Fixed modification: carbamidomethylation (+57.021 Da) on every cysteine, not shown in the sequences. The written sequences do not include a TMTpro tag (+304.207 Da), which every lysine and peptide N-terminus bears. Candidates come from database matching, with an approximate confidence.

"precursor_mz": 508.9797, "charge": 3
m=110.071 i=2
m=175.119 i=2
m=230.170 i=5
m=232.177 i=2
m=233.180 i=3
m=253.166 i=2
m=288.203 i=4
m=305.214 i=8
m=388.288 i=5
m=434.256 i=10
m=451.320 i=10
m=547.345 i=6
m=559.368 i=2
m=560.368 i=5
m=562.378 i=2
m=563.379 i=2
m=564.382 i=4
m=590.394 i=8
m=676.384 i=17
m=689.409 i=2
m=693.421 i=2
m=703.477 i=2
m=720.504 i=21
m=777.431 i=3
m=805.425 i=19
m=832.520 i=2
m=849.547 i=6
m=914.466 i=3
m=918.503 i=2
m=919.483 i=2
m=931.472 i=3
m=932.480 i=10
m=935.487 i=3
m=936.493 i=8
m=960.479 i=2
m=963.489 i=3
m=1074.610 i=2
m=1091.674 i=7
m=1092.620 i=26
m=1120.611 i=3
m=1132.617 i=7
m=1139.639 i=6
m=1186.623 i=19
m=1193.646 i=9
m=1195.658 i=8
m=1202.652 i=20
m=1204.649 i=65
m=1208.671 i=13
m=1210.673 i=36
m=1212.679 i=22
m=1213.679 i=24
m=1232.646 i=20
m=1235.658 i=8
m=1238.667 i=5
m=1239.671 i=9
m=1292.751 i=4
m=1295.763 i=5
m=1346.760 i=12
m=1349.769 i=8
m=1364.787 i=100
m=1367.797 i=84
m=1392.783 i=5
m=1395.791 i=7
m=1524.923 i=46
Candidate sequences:
  ELEELRK - medium
  ELEEIRK - very low
Measured neutral mass: 1523.917 Da
Assignments for the first candidate: {"1524.923": "precursor", "720.504": "y3", "805.425": "b4", "676.384": "b3", "434.256": "b1", "451.320": "y1", "590.394": "y2-NH3", "305.214": "tag ion", "1091.674": "y6", "547.345": "b2", "849.547": "y4", "777.431": "a4", "1074.610": "b6", "703.477": "y3-NH3", "918.503": "b5", "832.520": "y4-NH3"}

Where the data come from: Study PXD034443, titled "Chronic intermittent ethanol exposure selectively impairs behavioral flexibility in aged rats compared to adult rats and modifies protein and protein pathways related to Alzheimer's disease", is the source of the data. The sample under study is from Rattus norvegicus. The sample: material: hippocampus; time: aged (70 weeks old at start); tmt mix: ethanol gavage and water gavage rats; fraction: 21. Protease used: trypsin. For these measurements the instrument was Q Exactive HF.